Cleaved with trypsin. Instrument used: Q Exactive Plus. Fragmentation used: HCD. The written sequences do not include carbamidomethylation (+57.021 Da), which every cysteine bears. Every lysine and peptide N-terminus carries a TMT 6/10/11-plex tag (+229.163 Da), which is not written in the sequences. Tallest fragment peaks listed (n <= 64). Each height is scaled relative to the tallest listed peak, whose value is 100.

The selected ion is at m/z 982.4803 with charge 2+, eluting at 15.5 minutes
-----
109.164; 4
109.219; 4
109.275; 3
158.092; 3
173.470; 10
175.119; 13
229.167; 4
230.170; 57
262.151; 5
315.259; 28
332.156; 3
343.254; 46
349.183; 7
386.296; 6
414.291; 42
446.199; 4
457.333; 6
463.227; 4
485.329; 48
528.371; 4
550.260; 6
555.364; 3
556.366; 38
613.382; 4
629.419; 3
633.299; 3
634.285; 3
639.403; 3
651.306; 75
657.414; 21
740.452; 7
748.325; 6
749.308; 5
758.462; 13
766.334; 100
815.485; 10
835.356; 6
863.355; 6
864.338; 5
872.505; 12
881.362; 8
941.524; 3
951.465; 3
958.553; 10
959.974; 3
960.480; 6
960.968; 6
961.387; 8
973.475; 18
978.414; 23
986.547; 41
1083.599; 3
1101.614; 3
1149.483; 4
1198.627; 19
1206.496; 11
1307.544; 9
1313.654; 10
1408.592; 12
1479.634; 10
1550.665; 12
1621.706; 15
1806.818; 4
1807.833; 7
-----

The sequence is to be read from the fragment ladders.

The precursor's neutral mass is 1962.946 Da, given m/z 982.4803 and charge 2+.

y ions in order from the C-terminus, measured from water plus a proton (19.018):
y1 175.119: +156.101 = R
y2 262.151: +87.032 = S
y3 349.183: +87.032 = S
y4 463.227: +114.044 = N
y5 550.260: +87.033 = S
y6 651.306: +101.046 = T
y7 766.334: +115.028 = D
y8 881.362: +115.028 = a gap consistent with D
y9 978.414: +97.052 = P
y11 1149.483: +171.069 = perhaps G + N (order unknown)
y12 1206.496: +57.013 = G
y13 1307.544: +101.048 = T
y14 1408.592: +101.048 = T
y15 1479.634: +71.042 = A
y16 1550.665: +71.031 = A
y17 1621.706: +71.041 = A
How far from the last y ion to MH+? 342.25 = L/I with the terminal +229.16

For the b series, read from the N-terminus and start from a proton (1.007):
b1 343.254: +342.247 = L/I with the terminal +229.16
b2 414.291: +71.037 = A
b3 485.329: +71.038 = A
b4 556.366: +71.037 = A
b5 657.414: +101.048 = T
b6 758.462: +101.048 = T
b7 815.485: +57.023 = G
b8 872.505: +57.020 = G
b9 986.547: +114.042 = N
b10 1083.599: +97.052 = P
b11 1198.627: +115.028 = a gap consistent with D
b12 1313.654: +115.027 = D

Reading, N- to C-terminus: LAAATTGGNP[115.028 Da]DTSNSSR (unresolved stretches are given as masses). Any L could be I.

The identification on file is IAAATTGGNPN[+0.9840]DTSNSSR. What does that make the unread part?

115.028 Da is N[+0.9840], whose residues add up to 115.027.
Total: 1962.945 Da calculated, 1962.946 Da from the precursor.

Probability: 99%
Matched peaks:
158.092	y1-NH3
175.119	y1
230.170	whole tag
262.151	y2
315.259	a1
332.156	y3-NH3
343.254	b1
349.183	y3
386.296	a2
414.291	b2
446.199	y4-NH3
457.333	a3
463.227	y4
485.329	b3
528.371	a4
550.260	y5
556.366	b4
629.419	a5
633.299	y6-H2O
634.285	y6-NH3
639.403	b5-H2O
651.306	y6
657.414	b5
740.452	b6-H2O
748.325	y7-H2O
749.308	y7-NH3
758.462	b6
766.334	y7
815.485	b7
863.355	y8-H2O
864.338	y8-NH3
872.505	b8
881.362	y8
958.553	a9
961.387	y9-NH3
973.475	parent-H2O 2+
978.414	y9
986.547	b9
1083.599	b10
1149.483	y11
1198.627	b11
1206.496	y12
1307.544	y13
1313.654	b12
1408.592	y14
1479.634	y15
1550.665	y16
1621.706	y17